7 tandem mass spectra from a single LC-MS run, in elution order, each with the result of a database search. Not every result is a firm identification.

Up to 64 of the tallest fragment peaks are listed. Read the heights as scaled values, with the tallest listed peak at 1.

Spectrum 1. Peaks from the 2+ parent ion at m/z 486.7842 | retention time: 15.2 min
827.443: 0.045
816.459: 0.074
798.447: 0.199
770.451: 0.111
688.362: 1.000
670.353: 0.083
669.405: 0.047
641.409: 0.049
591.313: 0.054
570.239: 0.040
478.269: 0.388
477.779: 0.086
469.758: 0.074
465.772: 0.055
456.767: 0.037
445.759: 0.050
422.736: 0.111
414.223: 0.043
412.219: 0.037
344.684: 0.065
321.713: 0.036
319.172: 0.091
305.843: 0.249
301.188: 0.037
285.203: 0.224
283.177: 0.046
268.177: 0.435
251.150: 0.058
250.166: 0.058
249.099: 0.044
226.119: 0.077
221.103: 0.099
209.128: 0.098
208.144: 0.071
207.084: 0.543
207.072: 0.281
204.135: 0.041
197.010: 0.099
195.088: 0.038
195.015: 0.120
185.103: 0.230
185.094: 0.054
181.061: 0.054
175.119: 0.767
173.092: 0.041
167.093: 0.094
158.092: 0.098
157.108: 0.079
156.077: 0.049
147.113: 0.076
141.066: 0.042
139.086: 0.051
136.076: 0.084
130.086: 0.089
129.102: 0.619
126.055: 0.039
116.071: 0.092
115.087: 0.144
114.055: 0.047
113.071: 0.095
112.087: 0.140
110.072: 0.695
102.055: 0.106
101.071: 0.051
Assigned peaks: y1 +R at 175.119; y5 at 591.313; y6 +P at 688.362; y6^2 at 344.684; y7^2 +R at 422.736; b2 +KR at 285.203; b6 at 669.405; b7 +E at 798.447; y1-18 at 157.108; y1-17 at 158.092; y6-18 at 670.353; y7-17 at 827.443; y7-17^2 at 414.223; b2-17 at 268.177; a6 at 641.409; a7 at 770.451; prec-18^2 at 477.779; prec-17^2 at 478.269; Imm-E at 102.055; Imm-R-17 at 112.087
Putative IDs:
  KRPSSLER, probability 0.85
  none of these, probability 0.15
Molecular formula: C40H73N15O13; Precursor neutral mass: 971.554 Da

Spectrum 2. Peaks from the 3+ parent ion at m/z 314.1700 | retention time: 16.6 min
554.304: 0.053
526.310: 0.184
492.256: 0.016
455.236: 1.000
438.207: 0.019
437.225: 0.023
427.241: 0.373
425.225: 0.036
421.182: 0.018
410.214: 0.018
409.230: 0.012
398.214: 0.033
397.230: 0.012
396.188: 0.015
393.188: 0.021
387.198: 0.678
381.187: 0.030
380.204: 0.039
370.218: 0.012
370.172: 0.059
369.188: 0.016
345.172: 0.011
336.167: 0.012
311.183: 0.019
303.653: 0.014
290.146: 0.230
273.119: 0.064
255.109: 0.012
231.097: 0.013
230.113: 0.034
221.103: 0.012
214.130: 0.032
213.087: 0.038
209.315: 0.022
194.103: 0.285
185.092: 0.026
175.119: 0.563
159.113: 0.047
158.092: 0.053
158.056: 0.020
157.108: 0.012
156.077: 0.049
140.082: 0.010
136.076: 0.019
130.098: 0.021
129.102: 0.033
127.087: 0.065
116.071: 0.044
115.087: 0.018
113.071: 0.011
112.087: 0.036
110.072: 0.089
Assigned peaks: y1 +R at 175.119; y2 +D at 290.146; y3 +P at 387.198; y3^2 at 194.103; b1 +[+57.0215]-R at 214.130; b2 +P at 311.183; b3 +S at 398.214; b4 +G at 455.236; b5 +V at 554.304; y1-18 at 157.108; y1-17 at 158.092; y2-17 at 273.119; y3-18 at 369.188; y3-17 at 370.172; b3-18 at 380.204; b3-17 at 381.187; b4-18 at 437.225; b4-17 at 438.207; a3 at 370.218; a4 at 427.241; a5 at 526.310; internal PS at 185.092; internal PD at 213.087; Imm-R-17 at 112.087
Putative IDs:
  [+57.0215]-RPSGVPDR, probability 0.90
Molecular formula: C38H65N15O13; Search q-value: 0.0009; Precursor neutral mass: 939.488 Da

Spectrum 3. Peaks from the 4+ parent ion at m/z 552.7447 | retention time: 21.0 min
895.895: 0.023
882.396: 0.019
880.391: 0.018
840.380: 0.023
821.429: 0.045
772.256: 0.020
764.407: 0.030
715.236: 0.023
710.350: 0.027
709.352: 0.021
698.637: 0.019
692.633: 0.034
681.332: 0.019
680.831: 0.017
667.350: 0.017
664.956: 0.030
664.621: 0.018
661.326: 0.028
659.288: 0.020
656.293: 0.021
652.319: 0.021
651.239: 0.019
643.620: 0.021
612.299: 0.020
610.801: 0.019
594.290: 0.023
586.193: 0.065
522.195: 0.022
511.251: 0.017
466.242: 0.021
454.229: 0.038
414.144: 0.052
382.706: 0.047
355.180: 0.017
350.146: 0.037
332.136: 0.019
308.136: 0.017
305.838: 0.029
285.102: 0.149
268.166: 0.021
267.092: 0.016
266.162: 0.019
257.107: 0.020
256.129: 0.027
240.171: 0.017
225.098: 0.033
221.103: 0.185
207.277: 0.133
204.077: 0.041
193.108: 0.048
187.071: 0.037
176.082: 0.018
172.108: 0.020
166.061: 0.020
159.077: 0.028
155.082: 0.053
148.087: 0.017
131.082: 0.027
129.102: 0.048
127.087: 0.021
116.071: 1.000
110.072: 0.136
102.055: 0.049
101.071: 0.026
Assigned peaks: y1 +P at 116.071; b2 +M[+15.9949]H at 285.102; b3 +E at 414.144; b5 +GD at 586.193; b6 +E at 715.236; b7 +G at 772.256; b19^3 at 664.621; y3-18 at 256.129; y7-18 at 612.299; y8-18 at 709.352; y14-17^2 at 710.350; b2-64 at 221.103; b2-18 at 267.092; b3-64 at 350.146; b5-64 at 522.195; b6-64 at 651.239; a2 at 257.107; internal PG-28 at 127.087; internal GT-28 at 131.082; internal PG at 155.082; internal GT at 159.077; internal EG at 187.071; internal HK at 266.162; internal PGL at 268.166; internal P[+15.9949]GH at 308.136; internal PGLGE at 454.229; internal PGLGEG at 511.251; Imm-E at 102.055; Imm-H at 110.072; b19^3+i at 664.956
Putative IDs:
  M[+15.9949]HEGDEGP[+15.9949]GHHHKPGLGEGTP, probability 0.20
  MH[+15.9949]EGDEGP[+15.9949]GHHHKPGLGEGTP, probability 0.05
  M[+15.9949]HEGDEGPGHHHKP[+15.9949]GLGEGTP, probability 0.05
  none of these, probability 0.70
Same sequence; the site is what is uncertain.
Precursor neutral mass: 2206.950 Da

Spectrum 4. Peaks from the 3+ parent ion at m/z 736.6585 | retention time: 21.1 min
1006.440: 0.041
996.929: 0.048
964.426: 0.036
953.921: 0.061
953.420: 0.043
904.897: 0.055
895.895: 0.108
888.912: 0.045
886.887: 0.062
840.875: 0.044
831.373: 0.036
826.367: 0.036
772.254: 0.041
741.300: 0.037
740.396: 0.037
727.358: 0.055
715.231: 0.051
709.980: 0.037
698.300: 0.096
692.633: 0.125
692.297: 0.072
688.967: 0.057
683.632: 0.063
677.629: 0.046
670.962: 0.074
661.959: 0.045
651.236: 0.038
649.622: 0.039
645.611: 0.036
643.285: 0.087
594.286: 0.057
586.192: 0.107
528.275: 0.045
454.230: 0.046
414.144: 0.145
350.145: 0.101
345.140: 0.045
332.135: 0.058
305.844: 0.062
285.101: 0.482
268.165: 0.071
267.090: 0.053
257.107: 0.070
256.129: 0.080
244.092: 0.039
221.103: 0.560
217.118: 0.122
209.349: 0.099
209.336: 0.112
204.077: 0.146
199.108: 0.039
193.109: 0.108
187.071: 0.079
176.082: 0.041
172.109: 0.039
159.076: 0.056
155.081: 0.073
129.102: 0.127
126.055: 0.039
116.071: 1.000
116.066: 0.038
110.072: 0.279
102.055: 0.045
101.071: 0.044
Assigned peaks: y1 +P at 116.071; y2 +T at 217.118; y8 at 727.358; b2 +M[+15.9949]H at 285.101; b3 +E at 414.144; b5 +GD at 586.192; b6 +E at 715.231; b7 +G at 772.254; b13^2 at 741.300; y2-18 at 199.108; y3-18 at 256.129; y18-18^2 at 888.912; y19-18^2 at 953.420; y19-17^2 at 953.921; b2-64 at 221.103; b2-18 at 267.090; b3-64 at 350.145; b6-64 at 651.236; a2 at 257.107; internal PG at 155.081; internal GT at 159.076; internal EG at 187.071; internal GEG at 244.092; internal PGL at 268.165; internal GEGT at 345.140; internal PGLGE at 454.230; Imm-E at 102.055; Imm-H at 110.072
Putative IDs:
  M[+15.9949]HEGDEGP[+15.9949]GHHHKPGLGEGTP, probability 0.30
  MH[+15.9949]EGDEGP[+15.9949]GHHHKPGLGEGTP, probability 0.05
  none of these, probability 0.65
Same sequence; the site is what is uncertain.
Precursor neutral mass: 2206.954 Da

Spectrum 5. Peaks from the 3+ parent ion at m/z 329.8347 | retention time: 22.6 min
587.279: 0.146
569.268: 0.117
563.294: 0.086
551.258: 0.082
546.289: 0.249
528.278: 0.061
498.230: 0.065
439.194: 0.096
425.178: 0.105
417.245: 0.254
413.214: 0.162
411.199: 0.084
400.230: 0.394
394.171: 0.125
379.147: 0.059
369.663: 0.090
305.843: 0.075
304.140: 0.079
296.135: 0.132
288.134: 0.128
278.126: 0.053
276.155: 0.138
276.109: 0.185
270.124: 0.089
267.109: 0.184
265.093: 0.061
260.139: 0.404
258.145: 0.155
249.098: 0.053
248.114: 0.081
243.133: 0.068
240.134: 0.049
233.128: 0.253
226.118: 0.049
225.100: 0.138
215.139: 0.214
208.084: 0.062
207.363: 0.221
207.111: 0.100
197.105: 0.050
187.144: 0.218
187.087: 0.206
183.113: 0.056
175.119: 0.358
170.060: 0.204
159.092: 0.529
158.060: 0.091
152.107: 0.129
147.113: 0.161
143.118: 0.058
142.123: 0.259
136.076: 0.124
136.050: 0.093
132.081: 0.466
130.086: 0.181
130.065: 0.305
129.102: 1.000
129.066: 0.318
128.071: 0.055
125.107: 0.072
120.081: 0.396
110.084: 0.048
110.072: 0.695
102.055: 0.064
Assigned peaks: -
Putative IDs: none found
Precursor neutral mass: 986.482 Da

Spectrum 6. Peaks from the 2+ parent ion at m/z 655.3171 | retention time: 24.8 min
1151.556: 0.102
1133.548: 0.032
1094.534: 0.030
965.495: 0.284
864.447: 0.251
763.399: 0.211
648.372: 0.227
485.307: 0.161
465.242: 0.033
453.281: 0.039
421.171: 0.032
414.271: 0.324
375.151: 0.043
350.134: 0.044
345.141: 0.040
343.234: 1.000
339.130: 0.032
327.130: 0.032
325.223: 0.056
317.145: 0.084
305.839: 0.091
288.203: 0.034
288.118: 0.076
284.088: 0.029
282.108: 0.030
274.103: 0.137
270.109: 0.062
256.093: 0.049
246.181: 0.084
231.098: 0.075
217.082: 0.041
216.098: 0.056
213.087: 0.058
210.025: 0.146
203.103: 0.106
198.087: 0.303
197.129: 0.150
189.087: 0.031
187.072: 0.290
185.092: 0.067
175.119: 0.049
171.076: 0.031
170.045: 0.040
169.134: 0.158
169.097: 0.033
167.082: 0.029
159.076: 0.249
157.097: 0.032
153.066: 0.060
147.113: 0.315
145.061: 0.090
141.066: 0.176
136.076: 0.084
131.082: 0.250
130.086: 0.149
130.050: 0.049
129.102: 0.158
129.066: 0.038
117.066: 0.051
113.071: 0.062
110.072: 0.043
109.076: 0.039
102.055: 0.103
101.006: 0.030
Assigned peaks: -
Putative IDs: no peptide assigned
Precursor neutral mass: 1308.620 Da

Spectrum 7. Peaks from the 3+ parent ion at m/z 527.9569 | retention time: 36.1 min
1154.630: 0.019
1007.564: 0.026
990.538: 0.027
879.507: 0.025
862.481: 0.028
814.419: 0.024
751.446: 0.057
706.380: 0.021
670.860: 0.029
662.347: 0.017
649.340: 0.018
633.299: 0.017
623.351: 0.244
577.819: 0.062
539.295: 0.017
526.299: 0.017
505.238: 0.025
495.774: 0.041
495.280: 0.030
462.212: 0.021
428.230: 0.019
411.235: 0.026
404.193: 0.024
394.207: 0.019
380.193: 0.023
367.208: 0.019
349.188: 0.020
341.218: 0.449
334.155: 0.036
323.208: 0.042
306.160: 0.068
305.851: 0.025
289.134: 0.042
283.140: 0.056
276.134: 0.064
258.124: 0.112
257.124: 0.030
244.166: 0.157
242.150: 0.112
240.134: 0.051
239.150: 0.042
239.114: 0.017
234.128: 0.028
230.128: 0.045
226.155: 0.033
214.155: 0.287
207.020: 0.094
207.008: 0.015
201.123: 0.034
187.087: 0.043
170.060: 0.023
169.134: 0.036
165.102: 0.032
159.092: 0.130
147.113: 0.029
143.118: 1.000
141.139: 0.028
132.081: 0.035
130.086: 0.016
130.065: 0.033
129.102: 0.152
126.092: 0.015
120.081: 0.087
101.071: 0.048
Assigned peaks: y1 +K at 147.113; y2 +P at 244.166; y3 +P at 341.218; y5 +GQ at 526.299; y6 +P at 623.351; y7 +K at 751.446; y8 +Q at 879.507; y9 +Q at 1007.564; y10 +F at 1154.630; y10^2 at 577.819; y11^2 +W at 670.860; y12^2 +A at 706.380; b2 +[+57.0215]-LA at 242.150; b3 +W at 428.230; y1-18 at 129.102; y1-17 at 130.086; y2-18 at 226.155; y3-18 at 323.208; y8-17 at 862.481; y9-17 at 990.538; y9-17^2 at 495.774; y11-17^2 at 662.347; a1 at 143.118; a2 at 214.155; internal AW-28 at 230.128; internal QQ at 257.124; internal AW at 258.124; internal FQ at 276.134; internal PGQ at 283.140; internal WF-28 at 306.160; internal WF at 334.155; internal PGQP at 380.193; internal FQQ at 404.193; internal QKPG at 411.235; internal WFQ at 462.212; Imm-Q at 101.071; Imm-F at 120.081; Imm-W at 159.092
Putative IDs:
  [+57.0215]-LAWFQQKPGQPPK, probability 0.85
  none of these, probability 0.15
Molecular formula: C75H112N20O18; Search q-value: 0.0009; Precursor neutral mass: 1580.849 Da

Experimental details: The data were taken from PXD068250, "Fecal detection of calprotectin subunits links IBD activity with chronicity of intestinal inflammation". Sample from Homo sapiens. The study examines the configurations (dimers versus heterotetramer) and functions of the calprotectin subunits S100A8 and S100A9 in inflammatory bowel disease. Stool from patients with active IBD was used for co-immunoprecipitation with S100A8 or S100A9 antibodies to define their protein interaction partners, and size-exclusion fractions of stool and recombinant proteins were analysed by LC-MS/MS. Proteolytic enzyme: trypsin. The mass spectrometer used was Orbitrap Eclipse, with HCD as the fragmentation method.